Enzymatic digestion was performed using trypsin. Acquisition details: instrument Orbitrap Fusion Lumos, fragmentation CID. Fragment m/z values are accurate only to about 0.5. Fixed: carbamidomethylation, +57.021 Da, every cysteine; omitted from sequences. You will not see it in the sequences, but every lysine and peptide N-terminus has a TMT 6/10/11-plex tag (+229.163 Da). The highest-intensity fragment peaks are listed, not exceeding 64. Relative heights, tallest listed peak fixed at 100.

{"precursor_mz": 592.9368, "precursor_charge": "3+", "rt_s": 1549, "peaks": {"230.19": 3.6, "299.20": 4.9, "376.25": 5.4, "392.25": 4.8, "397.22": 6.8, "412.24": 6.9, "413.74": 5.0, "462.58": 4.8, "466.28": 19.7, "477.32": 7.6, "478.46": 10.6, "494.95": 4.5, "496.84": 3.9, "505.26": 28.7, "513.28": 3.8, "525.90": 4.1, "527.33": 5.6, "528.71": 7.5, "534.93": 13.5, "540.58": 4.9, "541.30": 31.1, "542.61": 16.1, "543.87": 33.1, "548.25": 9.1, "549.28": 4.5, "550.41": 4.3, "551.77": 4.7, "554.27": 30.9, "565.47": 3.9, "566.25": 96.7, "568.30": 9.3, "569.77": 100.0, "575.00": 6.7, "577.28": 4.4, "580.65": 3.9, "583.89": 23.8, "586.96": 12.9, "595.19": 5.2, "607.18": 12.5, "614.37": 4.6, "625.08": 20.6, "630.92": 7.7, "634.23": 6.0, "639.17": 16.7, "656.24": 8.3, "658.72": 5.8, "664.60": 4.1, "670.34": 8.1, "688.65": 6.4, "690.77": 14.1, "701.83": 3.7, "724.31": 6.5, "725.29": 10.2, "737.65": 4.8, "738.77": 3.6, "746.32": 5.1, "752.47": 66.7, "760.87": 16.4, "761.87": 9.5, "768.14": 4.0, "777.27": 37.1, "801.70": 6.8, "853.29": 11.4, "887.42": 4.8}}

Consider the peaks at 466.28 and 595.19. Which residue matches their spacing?
The residue mass of glutamate (E) is 129.04, which matches the gap of 128.91.

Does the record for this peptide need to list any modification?
Yes, as follows: phosphorylation on S1.

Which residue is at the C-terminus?
That is arginine (R).

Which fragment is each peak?
466.28 [y3 +YQR] | 595.19 [y4 +E] | 724.31 [y5 +E] | 853.29 [y6 +E] | 505.26 [y7++ +R] | 569.77 [y8++ +E] | 634.23 [y9++ +E] | 690.77 [y10++ +I] | 397.22 [b1 +S(ph)] | 639.17 [b3 +IE] | 768.14 [b4 +E] | 527.33 [b6++ +RE] | 656.24 [b8++ +EE] | 577.28 [y4-H2O] | 412.24 [b2-H3PO4] | 541.30 [b3-H3PO4] | 670.34 [b4-H3PO4] | 413.74 [b5-H3PO4++] | 478.46 [b6-H3PO4++] | 542.61 [b7-H3PO4++] | 607.18 [b8-H3PO4++] | 586.96 [parent-H2O+++]

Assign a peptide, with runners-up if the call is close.
S(ph)IEEREEEYQR
Confidence in the match: 0.99

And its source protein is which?
cAMP-regulated phosphoprotein 21 (ARPP21, Q9UBL0), residues 280 to 290; number of other genes with the same peptide: 1.

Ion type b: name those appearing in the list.
b1, b3, b4, b6 and b8.

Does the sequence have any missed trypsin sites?
1, after R5.